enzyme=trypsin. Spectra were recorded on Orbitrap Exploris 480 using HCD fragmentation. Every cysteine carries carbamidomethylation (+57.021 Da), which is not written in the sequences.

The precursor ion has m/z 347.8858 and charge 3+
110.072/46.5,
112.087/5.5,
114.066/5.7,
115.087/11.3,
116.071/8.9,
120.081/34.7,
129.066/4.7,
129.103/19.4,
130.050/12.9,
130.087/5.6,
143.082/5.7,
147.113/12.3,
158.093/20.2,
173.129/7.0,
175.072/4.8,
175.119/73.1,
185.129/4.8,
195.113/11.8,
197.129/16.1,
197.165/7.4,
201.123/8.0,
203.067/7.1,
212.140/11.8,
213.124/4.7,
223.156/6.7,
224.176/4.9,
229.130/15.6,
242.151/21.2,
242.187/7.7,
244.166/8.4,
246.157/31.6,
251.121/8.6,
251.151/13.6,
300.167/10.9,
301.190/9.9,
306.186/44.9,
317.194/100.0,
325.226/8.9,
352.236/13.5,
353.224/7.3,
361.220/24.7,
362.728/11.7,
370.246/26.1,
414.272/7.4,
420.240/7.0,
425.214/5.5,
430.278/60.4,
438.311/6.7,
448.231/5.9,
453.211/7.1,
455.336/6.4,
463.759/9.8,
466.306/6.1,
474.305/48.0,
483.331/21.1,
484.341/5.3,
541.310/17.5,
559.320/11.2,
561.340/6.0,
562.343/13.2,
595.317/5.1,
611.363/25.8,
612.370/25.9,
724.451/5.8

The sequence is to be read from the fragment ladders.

The precursor has m/z 347.8858 and charge 3+, which gives a neutral mass of 1040.636 Da.

y ions in order from the C-terminus, measured from water plus a proton (19.018):
y1 175.119: +156.101 = R
y2 246.157: +71.038 = A
y3 317.194: +71.037 = A
y4 430.278: +113.084 = L/I
y5 559.320: +129.042 = E
Going from the last y ion to the whole peptide (MH+): 482.32 = a gap that this step does not resolve

From a start of one proton (1.007), the b ions read from the N-terminal end:
b2 242.187: +241.180 = a gap (could be K + L/I, in either order)
b3 370.246: +128.059 = Q
b4 483.331: +113.085 = L/I
b5 612.370: +129.039 = E

From these steps alone: [gap 241.180]QLELAAR. L = Leu or Ile.

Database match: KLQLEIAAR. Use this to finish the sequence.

KL accounts for the 241.180 gap (calc. 241.179).
Total: 1040.634 Da calculated, 1040.636 Da from the precursor.

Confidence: 99%
Assignments: immonium R-NH3 at 112.087, int. AA-CO at 115.087, int. AA at 143.082, y1-NH3 at 158.093, y1 at 175.119, int. IA at 185.129, b2-H2O at 224.176, y2-NH3 at 229.130, int. LQ at 242.151, b2 at 242.187, y2 at 246.157, y3-NH3 at 300.167, y3 at 317.194, b3-H2O at 352.236, b3 at 370.246, y4 at 430.278, a4 at 455.336, b4-NH3 at 466.306, b4 at 483.331, y5-H2O at 541.310, y5 at 559.320, b5 at 612.370
Likely co-fragmented peptide: LSDLHLSVR (3+), giving b2 at 201.123, y3 at 361.220, y4 at 474.305, y5 at 611.363, y6 at 724.451